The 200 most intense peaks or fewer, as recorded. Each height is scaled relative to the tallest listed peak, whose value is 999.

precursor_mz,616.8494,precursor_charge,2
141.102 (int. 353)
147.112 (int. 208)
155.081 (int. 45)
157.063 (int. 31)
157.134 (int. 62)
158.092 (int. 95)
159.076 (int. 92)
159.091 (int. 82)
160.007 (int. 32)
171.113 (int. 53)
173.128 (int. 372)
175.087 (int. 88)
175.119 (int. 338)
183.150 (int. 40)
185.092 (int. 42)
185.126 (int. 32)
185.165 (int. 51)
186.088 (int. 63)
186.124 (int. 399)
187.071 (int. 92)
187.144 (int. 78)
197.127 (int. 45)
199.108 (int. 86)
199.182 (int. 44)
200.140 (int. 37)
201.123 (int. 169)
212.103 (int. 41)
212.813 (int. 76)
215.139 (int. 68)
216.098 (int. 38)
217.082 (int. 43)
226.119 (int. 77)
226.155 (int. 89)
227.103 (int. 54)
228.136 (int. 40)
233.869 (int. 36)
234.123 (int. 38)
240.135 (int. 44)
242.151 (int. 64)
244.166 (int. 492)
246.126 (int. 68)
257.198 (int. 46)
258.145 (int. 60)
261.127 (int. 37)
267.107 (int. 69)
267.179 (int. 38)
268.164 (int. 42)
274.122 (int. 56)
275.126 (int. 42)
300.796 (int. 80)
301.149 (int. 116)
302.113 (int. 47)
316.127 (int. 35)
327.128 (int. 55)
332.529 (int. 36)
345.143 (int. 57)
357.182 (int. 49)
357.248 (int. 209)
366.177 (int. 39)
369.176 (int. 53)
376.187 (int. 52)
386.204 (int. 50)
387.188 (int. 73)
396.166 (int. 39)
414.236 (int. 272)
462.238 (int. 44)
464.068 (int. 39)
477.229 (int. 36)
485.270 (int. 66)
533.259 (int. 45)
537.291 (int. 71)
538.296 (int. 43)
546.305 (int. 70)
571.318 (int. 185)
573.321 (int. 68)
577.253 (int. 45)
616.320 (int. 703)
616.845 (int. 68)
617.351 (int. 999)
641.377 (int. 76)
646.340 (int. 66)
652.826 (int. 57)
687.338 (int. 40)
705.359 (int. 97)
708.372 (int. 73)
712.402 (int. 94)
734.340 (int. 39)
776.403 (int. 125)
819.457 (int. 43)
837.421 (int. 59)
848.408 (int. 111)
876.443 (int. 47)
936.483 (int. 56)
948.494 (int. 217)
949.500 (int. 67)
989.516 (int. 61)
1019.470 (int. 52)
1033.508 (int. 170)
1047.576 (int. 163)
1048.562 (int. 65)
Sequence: K[Carbamidomethyl]VEFVSELPK - 0.55; else [Carbamidomethyl]-KVEFVSELPK - 0.35
Positional isomers that this scan does not fully resolve.
Species: Rattus norvegicus
Ion assignments under the best match: 147.112 y1, 226.155 y2-H2O, 244.166 y2, 257.198 a2, 267.179 b2-H2O, 268.164 b2-NH3, 357.248 y3, 376.187 internal VEF, 414.236 b3, 573.321 y5, 616.845 p^2, 819.457 y7, 876.443 b7, 948.494 y8, 949.500 y8 13C, 989.516 b8, 1047.576 y9

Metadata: The specimen is from Rattus norvegicus. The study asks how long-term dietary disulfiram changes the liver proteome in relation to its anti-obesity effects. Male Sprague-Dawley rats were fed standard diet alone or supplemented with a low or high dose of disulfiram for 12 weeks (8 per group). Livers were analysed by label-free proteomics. Digestion: trypsin. Instrument: Q Exactive, HCD.